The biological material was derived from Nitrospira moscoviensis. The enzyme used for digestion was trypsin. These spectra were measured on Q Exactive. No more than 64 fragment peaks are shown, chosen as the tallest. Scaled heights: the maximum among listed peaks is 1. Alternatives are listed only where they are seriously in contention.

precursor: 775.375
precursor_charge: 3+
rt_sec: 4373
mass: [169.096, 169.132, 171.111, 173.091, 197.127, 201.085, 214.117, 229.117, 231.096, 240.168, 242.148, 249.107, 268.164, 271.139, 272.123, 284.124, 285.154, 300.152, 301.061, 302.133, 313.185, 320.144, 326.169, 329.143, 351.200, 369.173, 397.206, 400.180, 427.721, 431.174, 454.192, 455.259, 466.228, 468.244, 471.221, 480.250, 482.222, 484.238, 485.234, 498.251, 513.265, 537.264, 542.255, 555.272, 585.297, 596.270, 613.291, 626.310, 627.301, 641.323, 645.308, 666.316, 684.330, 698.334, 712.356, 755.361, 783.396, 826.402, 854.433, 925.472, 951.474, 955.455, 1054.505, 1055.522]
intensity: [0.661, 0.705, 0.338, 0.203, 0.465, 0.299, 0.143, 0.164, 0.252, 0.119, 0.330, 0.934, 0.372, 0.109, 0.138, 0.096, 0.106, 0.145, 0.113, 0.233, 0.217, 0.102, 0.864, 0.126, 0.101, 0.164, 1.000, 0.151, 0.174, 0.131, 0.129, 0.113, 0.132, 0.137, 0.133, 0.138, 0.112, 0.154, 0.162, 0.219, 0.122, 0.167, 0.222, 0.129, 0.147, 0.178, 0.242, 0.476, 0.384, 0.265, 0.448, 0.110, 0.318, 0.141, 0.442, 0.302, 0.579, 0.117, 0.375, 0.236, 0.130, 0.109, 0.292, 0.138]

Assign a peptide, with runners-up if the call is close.
AVAAQEAAAAAEPAVESAAPVEATE, probability 0.99

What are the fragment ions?
171.111 (b(2)); 214.117 (int(AAA)); 231.096 (y(2)-H2O); 242.148 (b(3)); 249.107 (y(2)); 268.164 (int(PAV)); 271.139 (int(AAQ)); 272.123 (int(EAA)); 285.154 (int(AAAA)); 300.152 (int(AVE)); 302.133 (y(3)-H2O); 313.185 (b(4)); 320.144 (y(3)); 326.169 (int(PVE)); 329.143 (int(AQE)); 369.173 (int(AAEP)); 397.206 (int(EPAV)); 400.180 (int(AAQE)); 431.174 (y(4)-H2O); 484.238 (int(PAVES)); 498.251 (int(PVEAT)); 555.272 (int(PAVESA)); 627.301 (y(6)-H2O); 641.323 (b(7)); 645.308 (y(6)); 698.334 (y(7)-H2O); 712.356 (b(8)); 783.396 (b(9)); 854.433 (b(10)); 925.472 (b(11)); 1054.505 (b(12))

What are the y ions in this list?
y2, y3 and y6.

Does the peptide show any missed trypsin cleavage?
No site was missed.

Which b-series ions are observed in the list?
b2, b3, b4, b7, b8, b9, b10, b11 and b12.